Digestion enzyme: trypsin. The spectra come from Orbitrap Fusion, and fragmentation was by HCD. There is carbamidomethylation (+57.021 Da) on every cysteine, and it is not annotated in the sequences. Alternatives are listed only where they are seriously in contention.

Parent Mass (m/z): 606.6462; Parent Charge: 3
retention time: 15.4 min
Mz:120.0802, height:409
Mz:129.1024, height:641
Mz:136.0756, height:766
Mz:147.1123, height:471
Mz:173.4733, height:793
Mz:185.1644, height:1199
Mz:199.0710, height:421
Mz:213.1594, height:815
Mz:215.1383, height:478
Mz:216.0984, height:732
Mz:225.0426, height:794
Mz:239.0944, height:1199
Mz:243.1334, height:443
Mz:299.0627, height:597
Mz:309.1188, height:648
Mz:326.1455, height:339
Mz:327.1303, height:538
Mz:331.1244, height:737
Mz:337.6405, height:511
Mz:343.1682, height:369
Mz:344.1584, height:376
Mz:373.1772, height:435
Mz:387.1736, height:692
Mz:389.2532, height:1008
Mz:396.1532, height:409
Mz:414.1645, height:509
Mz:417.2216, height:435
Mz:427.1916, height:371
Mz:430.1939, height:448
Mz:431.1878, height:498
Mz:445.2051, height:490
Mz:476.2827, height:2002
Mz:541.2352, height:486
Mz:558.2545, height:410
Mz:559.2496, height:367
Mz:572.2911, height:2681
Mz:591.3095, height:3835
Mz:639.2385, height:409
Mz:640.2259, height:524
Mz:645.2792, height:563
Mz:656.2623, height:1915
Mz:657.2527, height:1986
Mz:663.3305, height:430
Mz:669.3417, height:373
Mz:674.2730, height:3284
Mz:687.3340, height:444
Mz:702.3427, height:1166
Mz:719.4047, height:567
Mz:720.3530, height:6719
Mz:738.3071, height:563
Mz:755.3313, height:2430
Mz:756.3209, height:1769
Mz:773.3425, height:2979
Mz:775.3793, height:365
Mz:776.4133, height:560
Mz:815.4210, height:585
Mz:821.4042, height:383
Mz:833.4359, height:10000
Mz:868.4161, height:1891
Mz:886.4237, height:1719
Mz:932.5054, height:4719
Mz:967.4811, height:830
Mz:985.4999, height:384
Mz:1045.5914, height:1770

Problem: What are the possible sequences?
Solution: QSQSQDVLVLEDSK[GG]K (very strong)

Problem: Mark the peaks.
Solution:
y1-18	129.10
y1	147.11
int VL-28	185.16
b2-17	199.07
int VL	213.16
int LE-28	215.14
b2	216.10
int LE	243.13
b3-18	326.15
b3-17	327.13
int SQD	331.12
b3	344.16
y2	389.25
b4-17	414.16
y6(2+)	417.22
int DSK[GG]-18	427.19
int SQDV	430.19
b4	431.19
int DSK[GG]	445.21
y3	476.28
b5-18	541.24
b5	559.25
y4	591.31
b6-18	656.26
b6-17	657.25
b6	674.27
y5-18	702.34
y5	720.35
b7-18	755.33
b7-17	756.32
b7	773.34
y6-18	815.42
y6	833.44
b8-18	868.42
b8	886.42
y7	932.51
b9-18	967.48
b9	985.50
y8	1045.59

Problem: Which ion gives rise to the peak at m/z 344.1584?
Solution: Peak m/z 344.1584 -> b3: the first 3 residues (QSQ), charge 1+.

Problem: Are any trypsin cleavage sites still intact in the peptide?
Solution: No.

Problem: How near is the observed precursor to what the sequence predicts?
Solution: A theoretical m/z of 606.6462 puts the error at +0.1 ppm.

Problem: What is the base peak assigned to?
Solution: At m/z 833.4359: y6, corresponding to the last 6 residues (LEDSKK), charge 1+.